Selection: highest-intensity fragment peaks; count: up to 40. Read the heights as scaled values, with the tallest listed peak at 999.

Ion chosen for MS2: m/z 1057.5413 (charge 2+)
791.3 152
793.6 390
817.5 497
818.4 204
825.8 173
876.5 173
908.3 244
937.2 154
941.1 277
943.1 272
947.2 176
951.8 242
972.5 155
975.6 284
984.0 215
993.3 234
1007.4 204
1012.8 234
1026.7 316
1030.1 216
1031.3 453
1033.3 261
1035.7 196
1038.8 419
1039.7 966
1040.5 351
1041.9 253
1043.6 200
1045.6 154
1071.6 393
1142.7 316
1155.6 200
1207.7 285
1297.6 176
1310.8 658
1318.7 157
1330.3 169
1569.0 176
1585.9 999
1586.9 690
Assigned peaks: 793.6 y(15)(2+); 817.5 y(8); 818.4 y(8) iso1; 1031.3 y(10); 1297.6 b(13); 1585.9 y(15); 1586.9 y(15) iso1
Sequence: GADADVPLSEQTISQALATAR (60%) / none of these (40%)
Neutral mass: 2113.068 Da

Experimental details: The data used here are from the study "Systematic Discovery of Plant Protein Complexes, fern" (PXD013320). The sample analysed here came from Ceratopteris richardii. Conditions of this sample: run type: fraction series; material: frond extract; extract: native extract, size exclusion chromatography. Digestion: trypsin. Data acquired on Orbitrap Fusion. Low-resolution MS/MS; allow 0.5 m/z on fragment masses.